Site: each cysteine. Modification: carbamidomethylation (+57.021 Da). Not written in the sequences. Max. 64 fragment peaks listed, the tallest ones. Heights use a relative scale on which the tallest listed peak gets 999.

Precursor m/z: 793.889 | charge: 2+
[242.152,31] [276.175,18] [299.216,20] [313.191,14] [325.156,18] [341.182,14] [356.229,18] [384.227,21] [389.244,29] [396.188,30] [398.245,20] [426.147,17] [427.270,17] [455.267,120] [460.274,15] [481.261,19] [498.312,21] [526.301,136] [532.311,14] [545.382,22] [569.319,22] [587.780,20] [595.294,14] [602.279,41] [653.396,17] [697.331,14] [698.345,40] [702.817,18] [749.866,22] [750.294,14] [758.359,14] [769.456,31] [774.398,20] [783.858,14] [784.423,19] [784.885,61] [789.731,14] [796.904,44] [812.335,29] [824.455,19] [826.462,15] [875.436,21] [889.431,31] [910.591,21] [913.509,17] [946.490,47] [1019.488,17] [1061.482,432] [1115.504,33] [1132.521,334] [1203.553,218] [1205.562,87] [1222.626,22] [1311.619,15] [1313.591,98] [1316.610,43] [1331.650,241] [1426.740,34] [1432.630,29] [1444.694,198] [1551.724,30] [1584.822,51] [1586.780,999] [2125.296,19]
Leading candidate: AALQAAN(deam)GDENAAIEK
Probability correct: 0.90
PTMs: deamidation on N7; Elemental formula: C65H107N19O27; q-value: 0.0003; Precursor neutral mass: 1585.763 Da; Order not shown by the fragments: L3-Q4, N7-G8, E10-A12, E15-K16
Labelled peaks: 389.244 -> y3; 460.274 -> y4; 774.398 -> y7; 889.431 -> y8; 1061.482 -> y10; 1132.521 -> y11; 1203.553 -> y12; 602.279 -> y12^2; 1444.694 -> y14; 758.359 -> y15^2; 384.227 -> b4; 455.267 -> b5; 526.301 -> b6; 698.345 -> b8; 1311.619 -> b14; 1115.504 -> y11-NH3; 1313.591 -> y13-H2O; 749.866 -> y15-NH3^2; 356.229 -> a4; 427.270 -> a5; 784.885 -> precursor-H2O^2; 1586.780 -> precursor; 242.152 -> int LQ

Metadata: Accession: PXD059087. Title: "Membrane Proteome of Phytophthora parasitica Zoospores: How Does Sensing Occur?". Sample from Phytophthora nicotianae. The sample: material: zoospore flagella membrane fraction; time: zoospore stage; medium: V8 liquid medium, then 2% water agar for 7 days, zoospores released in water; extract: membrane-enriched (Mem-PER), SDS-PAGE gel band in-gel tryptic digest. The peptides come from proteins digested with trypsin. The peptides were measured on timsTOF Pro.